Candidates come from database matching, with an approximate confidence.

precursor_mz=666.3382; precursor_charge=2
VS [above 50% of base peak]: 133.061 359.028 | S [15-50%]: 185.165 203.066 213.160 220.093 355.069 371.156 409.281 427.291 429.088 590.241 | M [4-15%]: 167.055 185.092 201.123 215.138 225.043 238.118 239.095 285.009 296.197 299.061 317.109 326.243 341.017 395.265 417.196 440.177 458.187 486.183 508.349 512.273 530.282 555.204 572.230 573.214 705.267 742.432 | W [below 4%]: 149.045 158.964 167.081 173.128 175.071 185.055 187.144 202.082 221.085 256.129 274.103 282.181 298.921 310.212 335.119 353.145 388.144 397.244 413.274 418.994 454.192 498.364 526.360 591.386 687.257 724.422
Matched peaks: -
Possible sequences: unidentified
Neutral mass: 1330.662 Da

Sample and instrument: The sample material stems from Nitrososphaera viennensis EN76. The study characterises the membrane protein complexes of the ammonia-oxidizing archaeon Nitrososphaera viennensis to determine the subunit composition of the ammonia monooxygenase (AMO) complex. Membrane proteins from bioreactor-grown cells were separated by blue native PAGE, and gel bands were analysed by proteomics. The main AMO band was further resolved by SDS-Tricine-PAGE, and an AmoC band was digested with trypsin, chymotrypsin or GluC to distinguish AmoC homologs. Recorded for this sample: strain: EN76; material: membrane fraction; medium: freshwater medium with ammonium chloride and pyruvate; setting: continuous bioreactor culture; extract: n-dodecyl-beta-D-maltoside solubilised membrane proteins, gel bands. Digestion was done with trypsin. Acquisition instrument: Q Exactive HF. Peaks come from MaxQuant's processed lists, in which most multiply charged fragments are given as 1+.